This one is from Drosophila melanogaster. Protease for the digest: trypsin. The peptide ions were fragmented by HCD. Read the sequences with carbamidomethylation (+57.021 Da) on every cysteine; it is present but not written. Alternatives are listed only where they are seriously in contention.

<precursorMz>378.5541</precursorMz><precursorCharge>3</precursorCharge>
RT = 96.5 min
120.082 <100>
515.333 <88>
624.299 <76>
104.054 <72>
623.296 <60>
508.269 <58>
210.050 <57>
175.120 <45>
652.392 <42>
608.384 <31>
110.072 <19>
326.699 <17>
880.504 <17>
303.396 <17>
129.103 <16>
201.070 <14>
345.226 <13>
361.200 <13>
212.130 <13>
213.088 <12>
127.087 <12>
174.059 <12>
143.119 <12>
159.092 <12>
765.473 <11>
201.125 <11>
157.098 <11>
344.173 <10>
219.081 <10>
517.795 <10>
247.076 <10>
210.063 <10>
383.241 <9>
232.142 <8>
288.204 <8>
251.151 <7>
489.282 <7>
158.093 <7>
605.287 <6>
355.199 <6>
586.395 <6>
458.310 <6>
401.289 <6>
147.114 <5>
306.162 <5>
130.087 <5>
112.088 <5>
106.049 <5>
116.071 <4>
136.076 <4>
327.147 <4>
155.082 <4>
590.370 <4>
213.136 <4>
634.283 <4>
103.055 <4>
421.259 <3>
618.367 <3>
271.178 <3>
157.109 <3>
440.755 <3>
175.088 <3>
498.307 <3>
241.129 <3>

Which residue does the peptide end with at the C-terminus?
Arginine (R)

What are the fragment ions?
[(175.120, "y_1+ +R"), (232.142, "y_2+ +G"), (345.226, "y_3+ +I"), (458.310, "y_4+ +L"), (515.333, "y_5+ +G"), (652.392, "y_6+ +H"), (326.699, "y_6++"), (765.473, "y_7+ +L"), (383.241, "y_7++"), (880.504, "y_8+ +N[+0.9840]"), (440.755, "y_8++"), (489.282, "y_9++ +P"), (517.795, "y_10++ +G"), (157.098, "b_2+ +VG"), (157.109, "y_1-H2O+"), (158.093, "y_1-NH3+"), (498.307, "y_5-NH3+"), (129.103, "a_2+"), (421.259, "internal LHGL"), (110.072, "imm. H"), (112.088, "imm. R-NH3")]

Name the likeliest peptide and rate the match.
VGPN[+0.9840]LHGLIGR
Conf.: near certain
Other contenders: none